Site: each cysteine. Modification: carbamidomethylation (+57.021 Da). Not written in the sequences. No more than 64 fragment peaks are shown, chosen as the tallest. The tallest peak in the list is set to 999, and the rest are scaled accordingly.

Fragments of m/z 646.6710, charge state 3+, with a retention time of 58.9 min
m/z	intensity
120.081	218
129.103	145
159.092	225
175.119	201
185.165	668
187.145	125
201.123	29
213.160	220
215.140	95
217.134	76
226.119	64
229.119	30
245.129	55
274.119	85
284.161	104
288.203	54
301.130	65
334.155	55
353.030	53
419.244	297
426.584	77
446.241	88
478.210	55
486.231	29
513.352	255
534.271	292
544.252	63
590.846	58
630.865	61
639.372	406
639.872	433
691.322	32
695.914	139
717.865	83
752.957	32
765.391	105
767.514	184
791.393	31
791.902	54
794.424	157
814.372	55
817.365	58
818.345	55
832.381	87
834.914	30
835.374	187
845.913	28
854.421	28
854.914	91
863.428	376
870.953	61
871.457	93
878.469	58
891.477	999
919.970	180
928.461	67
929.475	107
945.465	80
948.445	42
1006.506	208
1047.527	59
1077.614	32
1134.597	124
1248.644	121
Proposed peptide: VLGSFWNKDPFLDMIR (high)
Modified residues: none
Chemical formula: C91H136N22O23S
Calculated monoisotopic mass: 1936.9869 Da
Intensity explained: 60%
Cleavages seen: 14 of 15
Source protein: Protein WFDC9 (WFDC9, Q8NEX5)
Residues: 21-36
Protein's organism: Homo sapiens
Identified fragments:
120.081	218	immonium F
129.103	145	none
159.092	225	immonium W
175.119	201	y1
185.165	668	a2
187.145	125	none
201.123	29	internal LD-CO
213.160	220	b2
215.140	95	none
217.134	76	internal PF-CO
226.119	64	none
229.119	30	internal LD
245.129	55	internal PF
274.119	85	none
284.161	104	none
288.203	54	y2
301.130	65	internal WN
334.155	55	internal FW
353.030	53	none
419.244	297	y3
426.584	77	none
446.241	88	y7²⁺
478.210	55	internal GSFW
486.231	29	none
513.352	255	none
534.271	292	y4
544.252	63	internal WNKD
590.846	58	none
630.865	61	none
639.372	406	none
639.872	433	none
691.322	32	none
695.914	139	none
717.865	83	y11²⁺
752.957	32	none
765.391	105	none
767.514	184	none
791.393	31	y12²⁺
791.902	54	y12²⁺ 13C
794.424	157	y6
814.372	55	none
817.365	58	none
818.345	55	none
832.381	87	none
834.914	30	y13²⁺
835.374	187	none
845.913	28	none
854.421	28	y14-H2O²⁺
854.914	91	y14-NH3²⁺
863.428	376	y14²⁺
870.953	61	none
871.457	93	none
878.469	58	none
891.477	999	y7
919.970	180	y15²⁺
928.461	67	none
929.475	107	none
945.465	80	none
948.445	42	none
1006.506	208	y8
1047.527	59	b9
1077.614	32	none
1134.597	124	y9
1248.644	121	y10

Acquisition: Source species: Homo sapiens. Peptide fragmentation: HCD.